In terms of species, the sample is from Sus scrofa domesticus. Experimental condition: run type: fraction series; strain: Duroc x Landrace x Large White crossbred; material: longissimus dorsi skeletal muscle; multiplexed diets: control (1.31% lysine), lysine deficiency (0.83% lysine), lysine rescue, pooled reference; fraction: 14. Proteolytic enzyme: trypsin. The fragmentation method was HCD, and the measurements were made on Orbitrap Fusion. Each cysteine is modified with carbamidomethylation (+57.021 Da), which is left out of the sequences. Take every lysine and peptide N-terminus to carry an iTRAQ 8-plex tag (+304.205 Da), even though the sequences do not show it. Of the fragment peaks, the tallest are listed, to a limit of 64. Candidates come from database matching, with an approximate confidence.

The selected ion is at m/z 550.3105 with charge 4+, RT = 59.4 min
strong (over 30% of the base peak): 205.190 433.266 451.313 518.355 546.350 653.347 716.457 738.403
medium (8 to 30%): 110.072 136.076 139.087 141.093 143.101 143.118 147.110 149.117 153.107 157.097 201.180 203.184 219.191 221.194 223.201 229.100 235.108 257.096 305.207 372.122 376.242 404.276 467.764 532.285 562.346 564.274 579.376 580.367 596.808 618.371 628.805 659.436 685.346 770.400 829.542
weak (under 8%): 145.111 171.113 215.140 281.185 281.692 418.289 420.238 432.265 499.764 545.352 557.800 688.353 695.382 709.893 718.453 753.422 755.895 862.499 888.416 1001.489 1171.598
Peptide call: AGLLGLLEEM[+15.9949]RDEK
Est. probability: 0.99
PTMs: oxidation on M10; Elemental formula: C81[13C]14H164N24[15N]2O30S; Calculated mass: 2197.2238 Da; Matched intensity: 55%; Bonds covered: 10 of 13; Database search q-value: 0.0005; Neutral mass: 2197.213 Da
Ion assignments: y1 +K 451.313; y3 +DE 695.382; y5++ +M[+15.9949]R 499.764; y7++ +EE 628.805; y8++ +L 685.346; y10++ +GL 770.400; b1 +A 376.242; b2 +G 433.266; b3 +L 546.350; b4 +L 659.436; b5 +G 716.457; b6 +L 829.542; y2-H2O 562.346; y5-CH4SO++ 467.764; y7-CH4SO++ 596.808; y8-CH4SO++ 653.347; y10-CH4SO++ 738.403; a3 518.355; int GL-CO 143.118; int GL 171.113